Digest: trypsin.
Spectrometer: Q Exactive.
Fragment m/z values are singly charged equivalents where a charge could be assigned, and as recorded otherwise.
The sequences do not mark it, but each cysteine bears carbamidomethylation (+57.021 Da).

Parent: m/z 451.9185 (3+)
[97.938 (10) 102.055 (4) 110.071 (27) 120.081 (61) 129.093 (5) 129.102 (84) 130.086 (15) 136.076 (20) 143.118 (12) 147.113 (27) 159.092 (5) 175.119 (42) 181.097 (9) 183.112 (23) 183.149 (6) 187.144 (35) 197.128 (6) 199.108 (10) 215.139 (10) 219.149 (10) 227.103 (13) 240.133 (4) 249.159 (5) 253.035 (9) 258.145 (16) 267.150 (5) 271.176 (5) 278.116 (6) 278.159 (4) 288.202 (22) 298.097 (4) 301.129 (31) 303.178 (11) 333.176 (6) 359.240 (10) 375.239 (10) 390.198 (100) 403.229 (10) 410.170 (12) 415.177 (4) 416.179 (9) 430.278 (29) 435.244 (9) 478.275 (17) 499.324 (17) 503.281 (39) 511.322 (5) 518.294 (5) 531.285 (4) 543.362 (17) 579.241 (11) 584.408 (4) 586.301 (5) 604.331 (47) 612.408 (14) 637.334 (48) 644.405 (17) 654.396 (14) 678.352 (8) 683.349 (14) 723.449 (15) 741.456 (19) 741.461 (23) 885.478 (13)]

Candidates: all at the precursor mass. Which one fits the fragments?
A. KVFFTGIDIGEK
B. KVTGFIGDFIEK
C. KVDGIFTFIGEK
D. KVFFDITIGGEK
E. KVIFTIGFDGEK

D, that is, KVFFDITIGGEK.

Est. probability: 99%
Fragment ions:
immonium E: 102.055
immonium F: 120.081
y1-H2O: 129.102
y1-NH3: 130.086
y1: 147.113
y2-H2O: 258.145
y3: 333.176
b3: 375.239
y4: 390.198
internal FFD: 410.170
y5: 503.281
b10-NH3^2: 531.285
y6: 604.331
b5: 637.334